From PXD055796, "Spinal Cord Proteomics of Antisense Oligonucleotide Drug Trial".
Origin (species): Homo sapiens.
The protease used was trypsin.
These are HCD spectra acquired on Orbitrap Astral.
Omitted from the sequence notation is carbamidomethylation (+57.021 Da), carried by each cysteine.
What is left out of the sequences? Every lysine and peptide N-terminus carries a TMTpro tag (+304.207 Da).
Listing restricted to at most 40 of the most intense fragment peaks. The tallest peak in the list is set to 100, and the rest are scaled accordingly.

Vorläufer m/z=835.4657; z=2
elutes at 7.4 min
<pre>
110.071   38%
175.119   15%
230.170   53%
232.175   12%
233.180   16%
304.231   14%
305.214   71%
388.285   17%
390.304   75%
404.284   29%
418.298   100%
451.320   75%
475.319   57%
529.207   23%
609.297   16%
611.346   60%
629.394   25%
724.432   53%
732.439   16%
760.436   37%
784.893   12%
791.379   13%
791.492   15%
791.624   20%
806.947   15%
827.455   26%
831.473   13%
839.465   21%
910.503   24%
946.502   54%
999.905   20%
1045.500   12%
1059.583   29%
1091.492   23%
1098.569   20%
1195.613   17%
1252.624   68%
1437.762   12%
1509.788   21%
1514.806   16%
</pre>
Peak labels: 451.320 y1; 611.346 y2; 724.432 y3; 839.465 y4; 910.503 y5; 1098.569 y7; 1195.613 y8; 1252.624 y9; 418.298 b1; 475.319 b2; 629.394 b4; 760.436 b5; 831.473 b6; 946.502 b7; 1059.583 b8; 390.304 a1; 732.439 a5; 305.214 cleaved tag
Hits: {"LGPGMADICK": 0.99}
Modified residues: only the fixed ones
Precursor mass error: -1.2 ppm
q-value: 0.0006
Species: Homo sapiens
Measured neutral mass: 1668.917 Da